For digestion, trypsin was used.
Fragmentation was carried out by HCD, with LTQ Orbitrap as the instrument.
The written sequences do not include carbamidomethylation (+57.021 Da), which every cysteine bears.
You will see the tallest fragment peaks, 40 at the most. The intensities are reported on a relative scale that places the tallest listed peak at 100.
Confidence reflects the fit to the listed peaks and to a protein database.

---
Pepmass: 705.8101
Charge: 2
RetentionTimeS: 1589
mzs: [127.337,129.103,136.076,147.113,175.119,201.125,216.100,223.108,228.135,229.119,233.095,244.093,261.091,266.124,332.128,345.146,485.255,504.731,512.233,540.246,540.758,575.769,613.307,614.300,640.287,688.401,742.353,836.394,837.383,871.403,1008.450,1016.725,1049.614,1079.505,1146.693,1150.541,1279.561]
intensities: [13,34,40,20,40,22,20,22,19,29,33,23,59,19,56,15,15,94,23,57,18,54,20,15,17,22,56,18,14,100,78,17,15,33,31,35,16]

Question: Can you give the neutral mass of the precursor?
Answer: 1409.606 Da, i.e. (m/z − 1.00728) × 2.

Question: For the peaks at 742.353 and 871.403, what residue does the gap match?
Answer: The observed gap, 129.050, agrees with the residue mass of glutamate (E), 129.043.

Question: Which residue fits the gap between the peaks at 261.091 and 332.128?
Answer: Taking the difference yields 71.037, in agreement with alanine (A), residue mass 71.037.

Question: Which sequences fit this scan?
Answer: MEAAHEEQYFR
Est. probability: 0.99

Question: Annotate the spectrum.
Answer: y(1) = 175.119 | y(3) = 485.255 | y(4) = 613.307 | y(5) = 742.353 | y(6) = 871.403 | y(7) = 1008.450 | y(7)^2 = 504.731 | y(8) = 1079.505 | y(8)^2 = 540.246 | y(9) = 1150.541 | y(9)^2 = 575.769 | y(10) = 1279.561 | y(10)^2 = 640.287 | b(2) = 261.091 | b(3) = 332.128 | a(2) = 233.095 | immonium Y = 136.076

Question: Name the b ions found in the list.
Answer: b2 and b3.

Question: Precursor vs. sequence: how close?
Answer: The expected m/z is 705.8090, making the error +1.6 ppm.